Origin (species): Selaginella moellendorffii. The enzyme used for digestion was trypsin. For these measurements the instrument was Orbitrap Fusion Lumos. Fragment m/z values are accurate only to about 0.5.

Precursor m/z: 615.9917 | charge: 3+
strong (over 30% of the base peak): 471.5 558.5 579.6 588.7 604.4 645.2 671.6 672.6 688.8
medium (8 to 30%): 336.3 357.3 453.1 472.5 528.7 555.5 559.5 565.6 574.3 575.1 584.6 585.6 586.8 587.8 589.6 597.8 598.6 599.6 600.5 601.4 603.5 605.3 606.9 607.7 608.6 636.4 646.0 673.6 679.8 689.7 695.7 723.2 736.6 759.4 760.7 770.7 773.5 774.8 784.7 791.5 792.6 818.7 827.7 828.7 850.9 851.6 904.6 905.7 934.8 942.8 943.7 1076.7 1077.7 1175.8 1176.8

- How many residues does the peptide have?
  The peptide has 17 residues.

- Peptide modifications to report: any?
  No, none to report.

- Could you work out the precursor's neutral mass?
  1844.953 Da, calculated as (m/z − 1.00728) × 3.

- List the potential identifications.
  EAQEYGLIDGVISNPLK (prob. 99%)

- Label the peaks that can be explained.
  471.5	y4
558.5	y5
671.6	y6
770.7	y7
827.7	y8
942.8	y9
528.7	y10^2+
791.5	b7
904.6	b8
453.1	b8^2+
1076.7	b10
1175.8	b11
588.7	b11^2+
645.2	b12^2+
688.8	b13^2+
604.4	b5-17
773.5	b7-18
579.6	b11-18^2+
736.6	b14-18^2+
850.9	b16^2+ or y16-17^2+
472.5	y4 isotope
559.5	y5 isotope
605.3	b5-17 isotope
672.6	y6 isotope
828.7	y8 isotope
905.7	b8 isotope
1077.7	b10 isotope
1176.8	b11 isotope

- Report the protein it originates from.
  ATP-dependent Clp protease proteolytic subunit (SELMODRAFT_57153, D8QXZ9), residues 212 to 228.

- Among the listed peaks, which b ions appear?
  b7, b8, b10, b11, b12 and b13.

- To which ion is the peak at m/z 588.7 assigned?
  Peak at m/z 588.7, assigned b11^2+: the first 11 residues (EAQEYGLIDGV), charge 2+.

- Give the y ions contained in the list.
  y4, y5, y6, y7, y8, y9 and y10.